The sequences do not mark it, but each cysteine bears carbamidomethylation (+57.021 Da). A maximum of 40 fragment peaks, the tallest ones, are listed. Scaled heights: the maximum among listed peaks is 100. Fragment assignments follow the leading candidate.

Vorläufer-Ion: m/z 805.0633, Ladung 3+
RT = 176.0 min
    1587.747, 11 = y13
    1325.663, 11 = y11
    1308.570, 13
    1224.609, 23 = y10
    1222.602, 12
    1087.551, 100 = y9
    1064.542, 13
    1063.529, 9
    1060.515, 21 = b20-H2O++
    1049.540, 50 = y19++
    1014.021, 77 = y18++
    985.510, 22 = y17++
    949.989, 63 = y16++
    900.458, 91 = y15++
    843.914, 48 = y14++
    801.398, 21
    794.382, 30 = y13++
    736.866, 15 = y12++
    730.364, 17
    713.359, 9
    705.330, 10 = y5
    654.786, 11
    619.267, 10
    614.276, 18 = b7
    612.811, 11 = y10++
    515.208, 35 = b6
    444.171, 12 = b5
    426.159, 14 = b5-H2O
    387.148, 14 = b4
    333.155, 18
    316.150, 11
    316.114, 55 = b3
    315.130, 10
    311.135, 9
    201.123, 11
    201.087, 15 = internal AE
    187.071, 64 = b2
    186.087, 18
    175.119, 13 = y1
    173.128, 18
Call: DAEAGAVLVDFTHPSVVYEHTR (high)
Modified residues: none | Chemical formula: C107H161N29O35 | Theoretical neutral mass: 2412.1710 Da | Mass error: -1.2 ppm | Matched intensity: 80% | Backbone bonds with an ion: 14 of 21

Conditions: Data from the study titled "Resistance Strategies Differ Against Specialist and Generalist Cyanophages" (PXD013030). Sample details: organism: Synechococcus; treatment: cyanophage infection. The peptides come from proteins digested with trypsin. The mass spectrometer used was Q Exactive, with HCD as the fragmentation method.